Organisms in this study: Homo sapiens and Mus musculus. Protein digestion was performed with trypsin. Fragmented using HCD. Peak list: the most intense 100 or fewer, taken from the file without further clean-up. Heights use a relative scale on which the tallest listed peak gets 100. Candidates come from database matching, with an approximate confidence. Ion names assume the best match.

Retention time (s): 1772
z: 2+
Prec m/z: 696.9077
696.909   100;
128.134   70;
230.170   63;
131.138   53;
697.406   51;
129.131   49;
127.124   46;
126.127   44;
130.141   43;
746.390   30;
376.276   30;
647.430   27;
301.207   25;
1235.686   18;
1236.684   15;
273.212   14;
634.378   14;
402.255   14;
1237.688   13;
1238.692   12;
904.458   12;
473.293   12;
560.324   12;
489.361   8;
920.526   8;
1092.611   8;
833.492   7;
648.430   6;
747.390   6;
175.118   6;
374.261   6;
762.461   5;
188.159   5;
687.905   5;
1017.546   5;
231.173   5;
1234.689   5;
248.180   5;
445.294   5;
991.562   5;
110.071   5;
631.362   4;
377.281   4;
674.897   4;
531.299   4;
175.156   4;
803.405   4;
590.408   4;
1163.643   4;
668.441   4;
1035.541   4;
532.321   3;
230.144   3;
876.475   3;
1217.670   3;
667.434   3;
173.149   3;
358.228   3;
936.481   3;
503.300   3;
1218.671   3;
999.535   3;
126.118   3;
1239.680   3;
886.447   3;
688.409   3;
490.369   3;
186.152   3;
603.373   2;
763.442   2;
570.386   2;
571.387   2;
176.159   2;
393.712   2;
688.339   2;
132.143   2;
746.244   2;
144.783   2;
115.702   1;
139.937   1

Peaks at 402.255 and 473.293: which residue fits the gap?
The interval measures 71.038 and matches alanine (A), residue mass 71.037.

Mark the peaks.
376.276: y1, 489.361: y2, 590.408: y3, 647.430: y4, 762.461: y5, 833.492: y6, 920.526: y7, 991.562: y8, 1092.611: y9, 301.207: b1, 402.255: b2, 473.293: b3, 560.324: b4, 631.362: b5, 746.390: b6, 803.405: b7, 904.458: b8, 1017.546: b9, 886.447: b8-H2O, 999.535: b9-H2O, 273.212: a1, 374.261: a2, 445.294: a3, 687.905: p-H2O(2+), 696.909: p(2+), 230.170: cleaved tag, 126.118: tag reporter, 126.127: tag reporter, 127.124: tag reporter, 128.134: tag reporter, 129.131: tag reporter, 130.141: tag reporter, 131.138: tag reporter, 132.143: tag reporter isotope, 231.173: cleaved tag isotope, 377.281: y1 isotope, 648.430: y4 isotope, 688.409: p-H2O(2+) isotope, 697.406: p(2+) isotope, 747.390: b6 isotope

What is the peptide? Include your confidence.
* [+229.1629]-ATASADGTIK[+229.1629] [99%]

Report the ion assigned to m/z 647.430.
It is y4 at m/z 647.430: the last 4 residues (GTIK), charge 1+.